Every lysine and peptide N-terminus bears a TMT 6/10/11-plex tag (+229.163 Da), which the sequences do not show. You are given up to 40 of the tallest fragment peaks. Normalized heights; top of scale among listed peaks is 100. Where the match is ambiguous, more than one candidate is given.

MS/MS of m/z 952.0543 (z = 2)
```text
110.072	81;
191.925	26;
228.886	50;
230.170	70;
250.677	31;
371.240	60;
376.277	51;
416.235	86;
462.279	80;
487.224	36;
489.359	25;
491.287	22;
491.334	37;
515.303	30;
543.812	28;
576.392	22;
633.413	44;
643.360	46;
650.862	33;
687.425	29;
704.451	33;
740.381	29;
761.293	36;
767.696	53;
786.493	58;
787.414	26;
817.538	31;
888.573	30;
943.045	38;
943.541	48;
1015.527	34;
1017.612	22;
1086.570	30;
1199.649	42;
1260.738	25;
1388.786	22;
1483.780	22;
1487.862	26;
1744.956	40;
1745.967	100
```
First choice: ADVQGSVEALAGSLK (near certain, 99%)
Modified residues: only the fixed ones
Formula: C77[13C]8H145N19[15N]2O27
Share of listed intensity explained: 50%
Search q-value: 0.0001
Protein: Translation initiation factor IF-2 (infB, A0AAP7FWB1)
Residues: 739-753
Organism: Lacticaseibacillus rhamnosus
Order not fixed by the main ion series: A1-D2, G5-S6
Fragment assignments: 230.170 -> tag ion; 376.277 -> y1; 416.235 -> b2; 489.359 -> y2; 515.303 -> b3; 576.392 -> y3; 633.413 -> y4; 643.360 -> b4; 687.425 -> y5-NH3; 704.451 -> y5; 787.414 -> b6; 817.538 -> y6; 888.573 -> y7; 943.045 -> parent-H2O²⁺; 943.541 -> parent-NH3²⁺; 1015.527 -> b8; 1017.612 -> y8; 1086.570 -> b9; 1199.649 -> b10; 1260.738 -> y11; 1388.786 -> y12; 1487.862 -> y13

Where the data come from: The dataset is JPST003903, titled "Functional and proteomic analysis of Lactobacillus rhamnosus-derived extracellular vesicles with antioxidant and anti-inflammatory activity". This one is from Lacticaseibacillus rhamnosus. Experimental condition: strain: BS-Pro-8 (KCTC 15876BP); material: bacterial vesicles (extracellular vesicles and cell-derived vesicles, pooled); method: TMT 6-plex, nano-LC C18, Orbitrap Exploris 480; tmt channels: extracellular vesicles and cell-derived vesicles. The peptides result from digestion with trypsin. Fragmentation mode: HCD.